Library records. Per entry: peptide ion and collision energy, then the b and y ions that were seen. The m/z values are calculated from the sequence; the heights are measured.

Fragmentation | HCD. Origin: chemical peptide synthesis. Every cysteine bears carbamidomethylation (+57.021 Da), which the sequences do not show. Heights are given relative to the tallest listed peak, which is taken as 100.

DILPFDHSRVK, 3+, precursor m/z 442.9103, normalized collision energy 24
(229.1183 22) "b2"
(313.6903 1) "y5++"
(342.2024 2) "b3"
(371.2037 1) "y6++"
(444.7379 5) "y7++"
(489.3144 2) "y4"
(493.2643 95) "y8++"
(549.8063 100) "y9++"
(626.3733 5) "y5"
(741.4002 4) "y6"
(888.4686 4) "y7"

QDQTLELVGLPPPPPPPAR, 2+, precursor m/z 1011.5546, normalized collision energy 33
(175.1190 1) "y1"
(244.0928 2) "b2"
(372.1514 3) "b3"
(473.1991 2) "b4"
(537.3143 3) "y5"
(586.2831 2) "b5"
(634.3671 4) "y6"
(715.3257 3) "b6"
(731.4199 10) "y7"
(828.4727 8) "y8"
(925.5254 100) "y9"
(927.4782 2) "b8"
(984.4996 4) "b9"
(1038.6095 4) "y10"
(1095.6310 21) "y11"
(1097.5837 2) "b10"
(1194.6993 7) "y12"
(1307.7834 3) "y13"
(1436.8260 3) "y14"

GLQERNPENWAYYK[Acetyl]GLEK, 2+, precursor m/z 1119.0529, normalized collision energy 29
(147.1128 22) "y1"
(171.1128 6) "b2"
(276.1554 30) "y2"
(389.2395 19) "y3"
(446.2609 100) "y4"
(584.3151 22) "b5"
(616.3665 53) "y5"
(648.3100 6) "b11++"
(698.3580 41) "b6"
(779.4298 44) "y6"
(924.4534 25) "b8"
(942.4931 29) "y7"
(1013.5302 20) "y8"
(1038.4963 21) "b9"
(1224.5756 11) "b10"
(1295.6127 29) "b11"
(1313.6525 9) "y10"
(1458.6760 20) "b12"
(1621.7394 9) "b13"

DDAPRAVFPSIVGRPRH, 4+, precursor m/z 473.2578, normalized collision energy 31
(156.0768 7) "y1"
(231.0612 20) "b2"
(302.0983 2) "b3"
(313.6483 3) "b6++"
(340.2017 20) "y9+++"
(361.2144 3) "y6++"
(389.2245 1) "y10+++"
(409.2306 3) "y3"
(417.7565 5) "y7++"
(461.2725 25) "y8++"
(497.9600 1) "y13+++"
(509.7989 100) "y9++"
(530.3110 45) "y14+++"
(553.9900 50) "y15+++"
(555.2521 2) "b5"
(583.3331 13) "y10++"
(592.3323 11) "y16+++"
(626.2892 9) "b6"
(668.3859 2) "y12++"
(725.3577 25) "b7"
(872.4261 7) "b8"

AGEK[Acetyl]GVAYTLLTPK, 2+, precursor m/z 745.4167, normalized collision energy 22
(129.0659 2) "b2"
(244.1656 44) "y2"
(258.1085 6) "b3"
(345.2133 52) "y3"
(428.2140 57) "b4"
(458.2973 7) "y4"
(485.2354 17) "b5"
(571.3813 8) "y5"
(584.3038 50) "b6"
(616.8661 44) "y11++"
(655.3409 23) "b7"
(672.4291 19) "y6"
(681.3874 25) "y12++"
(709.8981 7) "y13++"
(818.4043 11) "b8"
(835.4924 41) "y7"
(906.5295 91) "y8"
(919.4520 5) "b9"
(1005.5979 22) "y9"
(1032.5360 8) "b10"
(1062.6194 100) "y10"
(1145.6201 27) "b11"
(1232.7249 10) "y11"
(1246.6677 22) "b12"

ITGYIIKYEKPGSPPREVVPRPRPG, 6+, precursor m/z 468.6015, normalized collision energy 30
(173.0921 3) "y2"
(215.1390 4) "b2"
(426.2459 2) "y4"
(435.2238 4) "b4"
(439.2720 5) "y8++"
(452.9335 3) "y12+++"
(500.9513 10) "y14+++"
(533.3022 100) "y15+++"
(548.3079 2) "b5"
(576.0005 15) "y16+++"
(619.0148 16) "y17+++"
(630.3702 2) "y11++"
(673.3692 41) "y18+++"
(716.0675 20) "y19+++"
(742.4158 2) "b20+++"
(753.7622 8) "y20+++"
(791.4569 3) "y21+++"
(799.4497 9) "y15++"

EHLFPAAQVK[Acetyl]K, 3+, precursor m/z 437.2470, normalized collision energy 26
(147.1128 16) "y1"
(267.1088 16) "b2"
(272.6763 4) "y4++"
(308.1949 9) "y5++"
(312.6606 23) "b5++"
(317.2183 39) "y2"
(348.1792 3) "b6++"
(380.1928 39) "b3"
(383.6978 4) "b7++"
(392.2398 8) "y7++"
(416.2867 49) "y3"
(527.2612 100) "b4"
(544.3453 41) "y4"
(615.3824 72) "y5"
(624.3140 3) "b5"
(686.4196 16) "y6"
(695.3511 51) "b6"
(766.3882 11) "b7"

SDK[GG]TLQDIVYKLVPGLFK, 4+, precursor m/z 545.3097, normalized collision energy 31
(147.1128 9) "y1"
(203.0663 14) "b2"
(281.1734 31) "y5++"
(294.1812 18) "y2"
(330.1716 6) "b5++"
(445.2041 10) "b3"
(451.2971 14) "y8++"
(464.2867 11) "y4"
(532.8288 19) "y9++"
(546.2518 25) "b4"
(561.3395 100) "y5"
(582.3630 34) "y10++"
(638.9050 25) "y11++"
(659.3359 19) "b5"
(660.4079 20) "y6"
(696.4185 64) "y12++"
(703.3698 5) "b11++"
(759.9117 8) "b12++"
(760.4478 58) "y13++"
(773.4920 25) "y7"
(816.9898 8) "y14++"
(867.5137 7) "y15++"
(901.5870 12) "y8"
(902.4214 15) "b7"
(1064.6503 19) "y9"
(1163.7188 4) "y10"

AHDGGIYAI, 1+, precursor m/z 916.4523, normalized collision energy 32
(209.1033 64) "b2"
(324.1302 32) "b3"
(381.1517 10) "b4"
(438.1732 89) "b5"
(551.2573 100) "b6"
(714.3206 55) "b7"
(785.3577 45) "b8"
(845.4152 8) "y8"

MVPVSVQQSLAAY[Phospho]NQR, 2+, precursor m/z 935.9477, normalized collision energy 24
(175.1190 1) "y1"
(231.1162 2) "b2"
(328.1689 2) "b3"
(417.2205 3) "y3"
(427.2374 2) "b4"
(514.2694 1) "b5"
(613.3378 1) "b6"
(660.2501 5) "y4"
(722.8326 2) "y12++"
(731.2872 7) "y5"
(741.3964 2) "b7"
(802.3243 9) "y6"
(820.8932 100) "y14++"
(869.4550 2) "b8"
(870.4274 2) "y15++"
(915.4084 3) "y7"
(956.4870 1) "b9"
(1002.4404 9) "y8"
(1069.5710 1) "b10"
(1130.4990 2) "y9"
(1140.6082 1) "b11"
(1258.5576 3) "y10"
(1357.6260 3) "y11"
(1444.6581 6) "y12"
(1640.7792 2) "y14"

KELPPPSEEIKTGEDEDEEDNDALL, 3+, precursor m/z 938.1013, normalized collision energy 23
(132.1019 19) "y1"
(245.1860 82) "y2"
(316.2231 4) "y3"
(371.2289 53) "b3"
(468.2816 6) "b4"
(504.2558 7) "b9++"
(560.7979 10) "b10++"
(565.3344 6) "b5"
(624.8453 15) "b11++"
(675.3692 10) "b12++"
(703.8799 7) "b13++"
(768.4012 26) "b14++"
(789.3625 4) "y7"
(825.9147 15) "b15++"
(878.4618 9) "b8"
(890.4360 22) "b16++"
(947.9495 37) "b17++"
(1007.5044 7) "b9"
(1012.4708 49) "b18++"
(1076.9921 44) "b19++"
(1120.5885 22) "b10"
(1134.5055 28) "b20++"
(1191.5270 9) "b21++"
(1249.0404 29) "b22++"
(1284.5590 100) "b23++"
(1341.1011 15) "b24++"

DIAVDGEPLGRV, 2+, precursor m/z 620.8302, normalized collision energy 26
(229.1183 51) "b2"
(300.1554 82) "b3"
(331.2088 7) "y3"
(399.2238 15) "b4"
(471.2562 3) "y9++"
(506.7747 6) "y10++"
(514.2507 5) "b5"
(541.3456 64) "y5"
(571.2722 2) "b6"
(670.3882 6) "y6"
(700.3148 5) "b7"
(727.4097 39) "y7"
(842.4366 100) "y8"
(941.5051 37) "y9"
(1012.5422 36) "y10"

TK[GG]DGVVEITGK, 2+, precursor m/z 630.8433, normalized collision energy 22
(147.1128 3) "y1"
(204.1343 10) "y2"
(305.1819 19) "y3"
(344.1928 40) "b2"
(418.2660 10) "y4"
(459.2198 17) "b3"
(547.3086 10) "y5"
(580.3195 16) "y10++"
(615.3097 14) "b5"
(646.3770 22) "y6"
(714.3781 10) "b6"
(745.4454 3) "y7"
(802.4669 25) "y8"
(843.4207 10) "b7"
(917.4938 100) "y9"
(956.5048 15) "b8"
(1057.5524 10) "b9"

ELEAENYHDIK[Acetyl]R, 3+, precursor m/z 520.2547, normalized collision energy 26
(175.1190 2) "y1"
(243.1339 5) "b2"
(345.2245 2) "y2"
(355.7008 8) "y5++"
(437.2325 10) "y6++"
(458.3085 3) "y3"
(494.2540 28) "y7++"
(558.7753 37) "y8++"
(573.3355 8) "y4"
(594.2938 100) "y9++"
(658.8151 66) "y10++"
(710.3944 10) "y5"
(715.3572 4) "y11++"
(873.4577 2) "y6"
(987.5007 2) "y7"